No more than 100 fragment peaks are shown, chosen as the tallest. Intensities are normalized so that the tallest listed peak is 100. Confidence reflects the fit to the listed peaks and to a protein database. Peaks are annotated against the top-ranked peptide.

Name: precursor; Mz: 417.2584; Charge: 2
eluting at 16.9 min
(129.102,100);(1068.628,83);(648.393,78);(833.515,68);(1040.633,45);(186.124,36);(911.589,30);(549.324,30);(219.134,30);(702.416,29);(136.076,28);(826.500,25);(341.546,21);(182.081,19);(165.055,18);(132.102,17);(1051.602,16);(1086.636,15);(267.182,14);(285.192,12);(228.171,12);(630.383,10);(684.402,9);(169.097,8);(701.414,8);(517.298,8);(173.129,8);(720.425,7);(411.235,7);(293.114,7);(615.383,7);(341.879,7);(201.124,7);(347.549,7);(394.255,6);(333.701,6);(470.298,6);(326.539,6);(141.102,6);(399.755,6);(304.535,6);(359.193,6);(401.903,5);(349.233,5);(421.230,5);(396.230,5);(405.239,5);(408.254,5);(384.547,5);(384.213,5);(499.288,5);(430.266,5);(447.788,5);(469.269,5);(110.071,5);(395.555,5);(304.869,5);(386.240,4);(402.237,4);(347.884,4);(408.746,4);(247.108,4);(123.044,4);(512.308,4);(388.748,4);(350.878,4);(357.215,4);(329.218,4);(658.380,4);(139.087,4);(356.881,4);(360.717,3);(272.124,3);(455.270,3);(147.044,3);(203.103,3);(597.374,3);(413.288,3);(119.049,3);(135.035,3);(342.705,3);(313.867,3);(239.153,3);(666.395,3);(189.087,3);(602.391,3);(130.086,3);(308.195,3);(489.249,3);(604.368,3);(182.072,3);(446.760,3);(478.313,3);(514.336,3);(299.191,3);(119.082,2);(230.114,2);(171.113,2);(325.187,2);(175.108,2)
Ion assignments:
y1	132.102
b2-NH3	169.097
b2	186.124
y2-H2O	201.124
y2	219.134
b3-H2O	267.182
b3	285.192
b6-H2O 2+	299.191
b6 2+	308.195
int. VKT	329.218
b7-H2O 2+	342.705
y7 2+	388.748
precursor-H2O 2+	408.254
precursor-NH3 2+	408.746
b4	413.288
y4	421.230
int. VKTT	430.266
b5	514.336
y5	549.324
b6-H2O	597.374
b6	615.383
y6-H2O	630.383
y6	648.393
b7-H2O	684.402
b7	702.416
precursor	833.515
Suggested sequence: GKVKTTSL [0.99]
Monoisotopic mass: 832.5018 Da
Precursor mass error: +0.5 ppm
Explained intensity: 37%
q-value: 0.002
Source protein: LINE-1 type transposase domain-containing protein 1 (L1TD1, Q5T7N2)
Stretches of unproven order: none

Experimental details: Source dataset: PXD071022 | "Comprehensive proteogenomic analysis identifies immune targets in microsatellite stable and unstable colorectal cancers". This one is from Homo sapiens. Sample conditions: material: primary tumor tissue (colon); clinical group: colorectal adenocarcinoma; extract: HLA class I peptides (W6/32 immunoprecipitation). Note that the peptides were measured with no protease digestion. Analysis was carried out on Orbitrap Ascend.